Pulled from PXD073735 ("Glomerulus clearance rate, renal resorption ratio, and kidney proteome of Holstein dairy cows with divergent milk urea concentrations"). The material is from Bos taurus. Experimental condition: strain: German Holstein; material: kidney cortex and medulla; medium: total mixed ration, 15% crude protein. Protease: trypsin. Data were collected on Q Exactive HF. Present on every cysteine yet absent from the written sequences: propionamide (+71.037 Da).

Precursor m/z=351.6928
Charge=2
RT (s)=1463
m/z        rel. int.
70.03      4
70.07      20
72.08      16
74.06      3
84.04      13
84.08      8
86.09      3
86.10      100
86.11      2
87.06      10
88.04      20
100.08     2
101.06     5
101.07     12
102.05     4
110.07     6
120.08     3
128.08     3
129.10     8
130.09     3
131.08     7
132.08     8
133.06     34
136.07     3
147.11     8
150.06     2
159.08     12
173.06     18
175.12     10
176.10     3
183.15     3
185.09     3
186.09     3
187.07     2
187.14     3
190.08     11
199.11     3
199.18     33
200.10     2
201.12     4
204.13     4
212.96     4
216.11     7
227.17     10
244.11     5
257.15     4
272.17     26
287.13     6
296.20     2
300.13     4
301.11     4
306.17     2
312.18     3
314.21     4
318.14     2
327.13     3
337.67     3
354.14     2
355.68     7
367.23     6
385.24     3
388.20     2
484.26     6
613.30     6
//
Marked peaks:
84.04 → imm. Q-NH3
86.10 → imm. L/I
87.06 → imm. N
101.07 → imm. Q
131.08 → int SA-CO
133.06 → y1
159.08 → int SA
173.06 → y2-NH3
186.09 → int QG
190.08 → y2
199.18 → a2
200.10 → int AQ
201.12 → int LS
227.17 → b2
287.13 → int SAQ
296.20 → b3-H2O
300.13 → y3-H2O
301.11 → y3-NH3
314.21 → b3
318.14 → y3
367.23 → b4-H2O
385.24 → b4
Best hit: LLSAQGN
ID confidence: possible
Other contenders: LISAQGN [possible]
Observed mass: 701.371 Da